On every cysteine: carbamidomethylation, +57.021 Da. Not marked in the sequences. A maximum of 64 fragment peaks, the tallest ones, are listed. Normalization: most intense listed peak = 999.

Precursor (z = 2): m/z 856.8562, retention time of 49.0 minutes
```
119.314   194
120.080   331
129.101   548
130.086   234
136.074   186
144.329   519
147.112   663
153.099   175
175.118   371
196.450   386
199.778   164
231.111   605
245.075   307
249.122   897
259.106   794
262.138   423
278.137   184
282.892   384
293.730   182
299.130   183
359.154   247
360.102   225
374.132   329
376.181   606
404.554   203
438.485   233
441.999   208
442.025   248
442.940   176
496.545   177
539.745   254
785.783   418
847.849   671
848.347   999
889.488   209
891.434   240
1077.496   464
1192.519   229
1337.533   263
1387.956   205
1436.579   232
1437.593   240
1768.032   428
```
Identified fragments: 147.112: y1 +K | 262.138: y2 +D | 376.181: y3 +N | 891.434: y7 | 1077.496: y9 +AD | 1192.519: y10 +D | 1436.579: y12 +DE | 1337.533: b11 | 129.101: y1-H2O | 130.086: y1-NH3 | 359.154: y3-NH3 | 259.106: b2-H2O | 374.132: b3-H2O | 249.122: a2 | 847.849: precursor-H2O²⁺ | 848.347: precursor-NH3²⁺ | 245.075: int. DE | 360.102: int. DED | 120.080: F immonium | 1437.593: y12 13C
Hits:
1) EFDEDADDRMINDK (almost certain)
Calculated monoisotopic mass: 1711.6995 Da; Bonds covered: 7 of 13; Neutral mass: 1711.698 Da; Residues whose order the peaks leave open: E1-F2, D3-E4, A6-D7, D8-I11

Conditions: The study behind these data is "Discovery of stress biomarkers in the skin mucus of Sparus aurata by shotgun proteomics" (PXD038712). The sample comes from Sparus aurata. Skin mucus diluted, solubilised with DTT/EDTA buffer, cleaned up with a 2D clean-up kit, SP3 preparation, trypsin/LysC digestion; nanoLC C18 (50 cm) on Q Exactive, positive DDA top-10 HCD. Protease: trypsin. Mass spectrometer used: Q Exactive.